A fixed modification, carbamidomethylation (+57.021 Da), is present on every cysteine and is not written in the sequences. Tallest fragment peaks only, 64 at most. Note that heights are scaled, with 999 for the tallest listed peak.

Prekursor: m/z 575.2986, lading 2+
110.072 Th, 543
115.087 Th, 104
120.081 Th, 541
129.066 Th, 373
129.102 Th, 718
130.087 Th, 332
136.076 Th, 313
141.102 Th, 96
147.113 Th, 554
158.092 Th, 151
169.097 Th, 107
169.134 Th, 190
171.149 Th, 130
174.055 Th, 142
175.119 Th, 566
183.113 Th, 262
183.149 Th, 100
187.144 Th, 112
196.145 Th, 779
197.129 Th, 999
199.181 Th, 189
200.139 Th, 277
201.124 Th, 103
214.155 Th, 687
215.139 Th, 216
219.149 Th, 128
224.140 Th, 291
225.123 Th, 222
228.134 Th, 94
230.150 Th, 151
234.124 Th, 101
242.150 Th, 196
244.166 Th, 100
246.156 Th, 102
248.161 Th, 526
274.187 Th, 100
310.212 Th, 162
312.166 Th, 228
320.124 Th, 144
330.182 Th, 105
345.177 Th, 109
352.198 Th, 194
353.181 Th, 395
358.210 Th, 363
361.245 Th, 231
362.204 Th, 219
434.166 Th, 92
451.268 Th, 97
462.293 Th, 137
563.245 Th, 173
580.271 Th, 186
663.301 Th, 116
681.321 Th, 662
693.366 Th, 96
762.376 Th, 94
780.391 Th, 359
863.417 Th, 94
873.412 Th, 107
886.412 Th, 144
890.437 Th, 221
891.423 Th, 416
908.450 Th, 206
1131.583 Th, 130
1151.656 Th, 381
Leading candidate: QIQVTW[+31.9898]NTK (prob. 45%); or QLQVTW[+31.9898]NTK (prob. 45%)
Leucine and isoleucine cannot be told apart here.
Observed mass: 1148.583 Da
Peak assignments, assuming the first:
* 129.102 = y1-H2O
* 214.155 = a2
* 681.321 = y5
* 147.113 = y1
* 248.161 = y2
* 891.423 = y7-NH3
* 353.181 = b3-NH3
* 780.391 = y6
* 130.087 = y1-NH3
* 224.140 = b2-H2O
* 225.123 = b2-NH3
* 890.437 = y7-H2O
* 362.204 = y3
* 908.450 = y7
* 242.150 = b2
* 352.198 = b3-H2O
* 580.271 = y4
* 563.245 = y4-NH3
* 230.150 = y2-H2O
* 345.177 = y3-NH3
* 451.268 = b4-H2O
* 762.376 = y6-H2O
* 434.166 = internal TW[+31.9898]N

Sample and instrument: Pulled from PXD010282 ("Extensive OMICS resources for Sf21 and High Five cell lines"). Species in the dataset: Spodoptera frugiperda and Trichoplusia ni. Experimental condition: strain: Sf21; material: cells; extract: tryptic peptides, high pH reversed-phase prefractionated; method: MaxQuant Andromeda peak list, HCD FTMS. Protease used: trypsin. These are deconvoluted peaks, so an ion of higher charge, the precursor included, can appear at its 1+ m/z.